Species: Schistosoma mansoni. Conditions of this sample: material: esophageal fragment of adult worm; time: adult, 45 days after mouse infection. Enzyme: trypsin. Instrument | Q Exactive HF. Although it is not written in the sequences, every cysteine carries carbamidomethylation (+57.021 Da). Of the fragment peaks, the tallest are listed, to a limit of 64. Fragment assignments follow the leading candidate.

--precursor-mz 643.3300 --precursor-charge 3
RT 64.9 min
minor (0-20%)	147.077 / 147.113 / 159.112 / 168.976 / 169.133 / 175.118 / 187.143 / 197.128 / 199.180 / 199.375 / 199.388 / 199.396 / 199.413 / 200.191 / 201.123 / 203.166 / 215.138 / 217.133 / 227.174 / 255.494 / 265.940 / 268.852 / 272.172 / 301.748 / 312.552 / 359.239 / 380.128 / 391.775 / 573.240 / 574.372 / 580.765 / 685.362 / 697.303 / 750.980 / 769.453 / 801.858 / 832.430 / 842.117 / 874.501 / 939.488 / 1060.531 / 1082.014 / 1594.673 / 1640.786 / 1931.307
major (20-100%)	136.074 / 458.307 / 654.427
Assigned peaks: 175.118 is y1 +R, 359.239 is y3 +IA, 458.307 is y4 +V, 654.427 is y6 +PV, 769.453 is y7 +D, 169.133 is internal PV-CO, 197.128 is internal PV, 136.074 is immonium Y
Best candidate: IPFYGSYTETDPVVIAR
Assignment confidence: 0.90
PTMs: none | Precursor error: -2.4 ppm | Intensity explained: 46% | Cleavages seen: 5 of 16 | Source protein: Signal recognition particle 54 kDa protein (G4VKV4) | Protein positions: 157-173 | Measured neutral mass: 1926.968 Da | Residues the ladder does not order: I1-T10, P12-V13, I15-A16